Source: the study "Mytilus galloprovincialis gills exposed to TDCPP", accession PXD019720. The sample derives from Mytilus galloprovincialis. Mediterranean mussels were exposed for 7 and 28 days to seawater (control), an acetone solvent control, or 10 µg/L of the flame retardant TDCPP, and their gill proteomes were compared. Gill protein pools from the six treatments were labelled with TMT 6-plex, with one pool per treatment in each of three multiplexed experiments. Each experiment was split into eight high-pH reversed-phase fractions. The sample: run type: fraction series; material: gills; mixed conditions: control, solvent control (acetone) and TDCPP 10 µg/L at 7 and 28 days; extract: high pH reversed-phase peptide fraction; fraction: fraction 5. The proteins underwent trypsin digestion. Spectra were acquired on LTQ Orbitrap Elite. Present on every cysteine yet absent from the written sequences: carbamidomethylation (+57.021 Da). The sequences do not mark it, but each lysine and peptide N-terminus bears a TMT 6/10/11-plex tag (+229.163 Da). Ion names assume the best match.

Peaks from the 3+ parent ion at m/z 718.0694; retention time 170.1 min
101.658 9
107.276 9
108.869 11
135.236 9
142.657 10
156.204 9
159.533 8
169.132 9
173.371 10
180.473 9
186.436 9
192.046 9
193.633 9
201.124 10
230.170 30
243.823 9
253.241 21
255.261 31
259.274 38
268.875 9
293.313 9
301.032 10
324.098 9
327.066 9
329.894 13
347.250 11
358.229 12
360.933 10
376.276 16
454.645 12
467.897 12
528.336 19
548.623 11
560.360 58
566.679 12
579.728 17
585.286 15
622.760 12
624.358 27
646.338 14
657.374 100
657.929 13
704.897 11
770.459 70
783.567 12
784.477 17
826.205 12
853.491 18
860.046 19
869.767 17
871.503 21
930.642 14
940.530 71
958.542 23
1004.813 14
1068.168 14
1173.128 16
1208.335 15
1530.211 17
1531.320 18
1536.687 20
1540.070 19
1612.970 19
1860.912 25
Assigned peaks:
m/z 376.276: y1 +K
m/z 624.358: y3 +TM(ox)
m/z 358.229: b1 +Q
m/z 528.336: b3 +VA
m/z 657.374: b4 +E
m/z 770.459: b5 +L
m/z 871.503: b6 +T
m/z 958.542: b7 +S
m/z 560.360: y3-CH4SO
m/z 853.491: b6-H2O
m/z 940.530: b7-H2O
m/z 230.170: whole tag
First choice: QVAELTSITDQLTM(ox)K (secure, 99%)
Modifications: oxidation on M14
Calculated monoisotopic mass: 2151.1863 Da
Precursor mass error: +0.0 ppm
Matched intensity: 40%
Bond coverage: 8 of 14
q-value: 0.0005
Neutral mass: 2151.186 Da